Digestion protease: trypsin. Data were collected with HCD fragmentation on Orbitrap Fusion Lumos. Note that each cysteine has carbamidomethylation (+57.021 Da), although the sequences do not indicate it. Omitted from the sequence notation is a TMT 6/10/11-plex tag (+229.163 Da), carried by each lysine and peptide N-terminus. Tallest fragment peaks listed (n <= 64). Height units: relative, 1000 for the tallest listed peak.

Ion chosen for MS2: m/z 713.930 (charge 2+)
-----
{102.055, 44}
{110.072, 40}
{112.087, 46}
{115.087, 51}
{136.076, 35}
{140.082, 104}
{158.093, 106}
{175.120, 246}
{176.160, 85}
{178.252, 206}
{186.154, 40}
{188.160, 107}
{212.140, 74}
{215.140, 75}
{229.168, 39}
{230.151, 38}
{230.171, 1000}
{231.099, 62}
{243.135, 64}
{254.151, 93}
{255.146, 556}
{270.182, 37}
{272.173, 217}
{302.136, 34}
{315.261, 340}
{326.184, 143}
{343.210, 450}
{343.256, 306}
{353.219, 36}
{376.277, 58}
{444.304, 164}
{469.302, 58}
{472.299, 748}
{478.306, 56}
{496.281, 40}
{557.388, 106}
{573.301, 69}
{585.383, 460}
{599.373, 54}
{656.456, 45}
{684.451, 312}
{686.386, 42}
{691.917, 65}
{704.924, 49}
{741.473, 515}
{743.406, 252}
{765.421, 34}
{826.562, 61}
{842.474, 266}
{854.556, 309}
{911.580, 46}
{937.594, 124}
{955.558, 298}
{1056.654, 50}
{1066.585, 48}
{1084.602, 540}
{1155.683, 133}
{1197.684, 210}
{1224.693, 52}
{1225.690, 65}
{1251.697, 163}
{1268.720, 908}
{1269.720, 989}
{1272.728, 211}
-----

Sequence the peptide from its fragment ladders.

With m/z 713.930 and charge 2+, the precursor has a neutral mass of 1425.845 Da.

y ions, from the C-terminus, starting at water plus a proton (19.018):
y1 175.120: +156.102 = R
y2 272.173: +97.053 = P
y3 343.210: +71.037 = A
y5 573.301: +230.091 = perhaps E + T, or M + V (order unknown)
y6 686.386: +113.085 = L/I
y7 743.406: +57.020 = G
y8 842.474: +99.068 = V
y9 955.558: +113.084 = L/I
y10 1084.602: +129.044 = E
End of the y ladder to MH+: 342.25 = L/I with the terminal +229.16

We read the b series from the N-terminus, starting from a proton (1.007):
b1 343.256: +342.249 = L/I with the terminal +229.16
b2 472.299: +129.043 = E
b3 585.383: +113.084 = L/I
b4 684.451: +99.068 = V
b5 741.473: +57.022 = G
b6 854.556: +113.083 = L/I
b 1155.683: +301.127 = a gap (residues unknown)
Final b -> MH+ less water: 253.16 = perhaps P + R (order unknown)

Sequence with mass gaps: LELVGL<gap 230.091>APR. Each L may be isoleucine.

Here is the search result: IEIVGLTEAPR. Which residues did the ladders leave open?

TE weighs 230.090, for the gap of 230.091.
Total: 1425.839 Da calculated, 1425.845 Da from the precursor.

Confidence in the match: high
Peak labels: 102.055 = Imm-E | 112.087 = Imm-R-NH3 | 158.093 = y1-NH3+ | 175.120 = y1+ | 215.140 = internal LT | 230.171 = tag ion | 231.099 = internal TE | 243.135 = internal EI | 255.146 = y2-NH3+ | 270.182 = internal IVG | 272.173 = y2+ | 302.136 = internal TEA | 315.261 = a1+ | 326.184 = y3-NH3+ | 343.210 = y3+ | 343.256 = b1+ | 444.304 = a2+ | 472.299 = b2+ | 557.388 = a3+ | 573.301 = y5+ | 585.383 = b3+ | 656.456 = a4+ | 684.451 = b4+ | 686.386 = y6+ | 704.924 = prec-H2O++ | 741.473 = b5+ | 743.406 = y7+ | 826.562 = a6+ | 842.474 = y8+ | 854.556 = b6+ | 937.594 = b7-H2O+ | 955.558 = y9+ | 1066.585 = y10-H2O+ | 1084.602 = y10+ | 1155.683 = b9+